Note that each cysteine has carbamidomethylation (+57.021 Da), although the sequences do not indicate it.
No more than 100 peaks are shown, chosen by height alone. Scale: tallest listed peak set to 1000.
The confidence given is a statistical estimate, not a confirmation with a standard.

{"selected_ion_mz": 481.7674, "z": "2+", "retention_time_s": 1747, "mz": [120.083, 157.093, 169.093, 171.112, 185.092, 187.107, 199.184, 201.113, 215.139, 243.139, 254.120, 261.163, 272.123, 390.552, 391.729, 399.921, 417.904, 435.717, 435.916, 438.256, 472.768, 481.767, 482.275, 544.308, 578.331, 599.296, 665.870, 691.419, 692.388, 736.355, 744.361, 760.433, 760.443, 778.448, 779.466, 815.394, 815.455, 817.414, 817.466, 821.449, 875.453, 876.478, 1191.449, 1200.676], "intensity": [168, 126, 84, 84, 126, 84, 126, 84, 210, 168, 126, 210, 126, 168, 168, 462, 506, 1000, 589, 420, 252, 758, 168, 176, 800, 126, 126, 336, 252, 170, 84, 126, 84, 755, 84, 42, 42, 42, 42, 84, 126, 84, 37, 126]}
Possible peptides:
1) SPSIGFLNK, 95%
Mods: none; Monoisotopic mass: 961.5233 Da; Intensity explained: 41%; Bonds covered: 5 of 8; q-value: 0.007; Residues the ladder does not order: F6-K9
Interpreted peaks:
Imm-F	120.083
b2	185.092
y4²⁺	261.163
b3	272.123
y8²⁺	438.256
precursor-H2O²⁺	472.768
precursor²⁺	481.767
y5	578.331
y6	691.419
y7-H2O	760.433
y7	778.448

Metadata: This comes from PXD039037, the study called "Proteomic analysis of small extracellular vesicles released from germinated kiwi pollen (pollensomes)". This one is from Actinidia chinensis. Recorded for this sample: material: extracellular vesicles from pollen; treatment: germinated pollen; medium: germination medium (10% sucrose, boric acid, calcium nitrate). The digest was prepared with trypsin. These spectra were measured on TripleTOF 6600.